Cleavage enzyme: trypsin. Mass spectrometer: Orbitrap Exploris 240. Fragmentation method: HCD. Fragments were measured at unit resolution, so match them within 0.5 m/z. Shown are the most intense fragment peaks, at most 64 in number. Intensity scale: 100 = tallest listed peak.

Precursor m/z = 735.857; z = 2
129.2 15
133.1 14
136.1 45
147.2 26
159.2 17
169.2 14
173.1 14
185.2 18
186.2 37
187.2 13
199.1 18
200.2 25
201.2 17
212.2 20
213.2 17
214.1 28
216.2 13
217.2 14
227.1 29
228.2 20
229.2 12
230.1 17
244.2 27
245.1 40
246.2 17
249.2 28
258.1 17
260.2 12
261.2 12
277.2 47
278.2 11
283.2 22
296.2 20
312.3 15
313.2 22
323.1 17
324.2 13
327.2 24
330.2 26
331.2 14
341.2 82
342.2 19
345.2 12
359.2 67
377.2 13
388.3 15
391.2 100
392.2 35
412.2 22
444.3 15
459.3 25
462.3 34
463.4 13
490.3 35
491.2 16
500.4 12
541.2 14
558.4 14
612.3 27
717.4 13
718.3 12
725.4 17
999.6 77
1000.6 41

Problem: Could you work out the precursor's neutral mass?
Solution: With 1.00728 as the proton mass, (m/z − 1.00728) × 2 = 1469.699 Da.

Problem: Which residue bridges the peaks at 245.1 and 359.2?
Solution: Gap of 114.1 observed, consistent with residue mass 114.0 for asparagine (N).

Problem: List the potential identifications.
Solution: EDNLPNAEEALQK, 99%

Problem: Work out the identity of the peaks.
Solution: y1 (147.2); y3 (388.3); y4 (459.3); y6 (717.4); y9 (999.6); y9++ (500.4); b2 (245.1); b3 (359.2); b2-H2O (227.1); b3-H2O (341.2); a2 (217.2); a4 (444.3); a5 (541.2); y9 isotope (1000.6)